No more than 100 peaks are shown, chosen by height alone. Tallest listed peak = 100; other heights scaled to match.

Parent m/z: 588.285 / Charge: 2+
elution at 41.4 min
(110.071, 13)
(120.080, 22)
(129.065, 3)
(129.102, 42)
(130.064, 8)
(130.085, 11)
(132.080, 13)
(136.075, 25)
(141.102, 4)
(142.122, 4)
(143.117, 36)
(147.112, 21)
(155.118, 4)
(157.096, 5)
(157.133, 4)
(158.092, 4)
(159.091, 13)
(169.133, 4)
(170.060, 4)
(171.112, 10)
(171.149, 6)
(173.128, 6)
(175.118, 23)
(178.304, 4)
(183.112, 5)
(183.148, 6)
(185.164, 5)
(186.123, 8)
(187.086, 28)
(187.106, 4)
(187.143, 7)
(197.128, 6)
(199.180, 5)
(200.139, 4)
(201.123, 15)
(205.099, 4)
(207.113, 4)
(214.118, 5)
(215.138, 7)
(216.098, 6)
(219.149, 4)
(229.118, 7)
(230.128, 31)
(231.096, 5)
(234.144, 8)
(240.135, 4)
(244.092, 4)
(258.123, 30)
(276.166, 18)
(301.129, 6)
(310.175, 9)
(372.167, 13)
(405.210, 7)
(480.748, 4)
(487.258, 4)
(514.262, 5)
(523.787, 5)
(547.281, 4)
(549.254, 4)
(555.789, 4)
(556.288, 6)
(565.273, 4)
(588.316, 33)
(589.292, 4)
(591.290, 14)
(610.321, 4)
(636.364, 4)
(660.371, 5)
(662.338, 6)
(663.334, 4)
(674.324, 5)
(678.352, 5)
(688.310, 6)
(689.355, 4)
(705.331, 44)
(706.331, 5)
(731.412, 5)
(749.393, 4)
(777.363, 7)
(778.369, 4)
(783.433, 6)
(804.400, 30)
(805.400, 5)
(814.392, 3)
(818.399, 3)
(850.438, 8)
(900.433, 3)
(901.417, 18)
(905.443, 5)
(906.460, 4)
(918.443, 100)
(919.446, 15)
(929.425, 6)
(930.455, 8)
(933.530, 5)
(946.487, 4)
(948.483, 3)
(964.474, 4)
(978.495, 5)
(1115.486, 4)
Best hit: AWNVNWETR
Confidence: very strong, 99%
Runners-up: -
Modifications: none
Theoretical neutral mass: 1174.5520 Da
Backbone bonds with an ion: 7 of 8
Neutral mass: 1174.555 Da
Peak identities:
| m/z | ion |
|---|---|
| 158.092 | y1-NH3 |
| 159.091 | imm W |
| 175.118 | y1 |
| 230.128 | a2 |
| 258.123 | b2 |
| 276.166 | y2 |
| 372.167 | b3 |
| 405.210 | y3 |
| 591.290 | y4 |
| 688.310 | y5-NH3 |
| 705.331 | y5 |
| 706.331 | y5 isotope |
| 804.400 | y6 |
| 805.400 | y6 isotope |
| 900.433 | y7-H2O |
| 901.417 | y7-NH3 |
| 918.443 | y7 |
| 919.446 | y7 isotope |

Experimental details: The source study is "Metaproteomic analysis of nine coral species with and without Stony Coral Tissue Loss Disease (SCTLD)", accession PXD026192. The proteins were cleaved with trypsin. What were the spectra measured on? Orbitrap Fusion Lumos.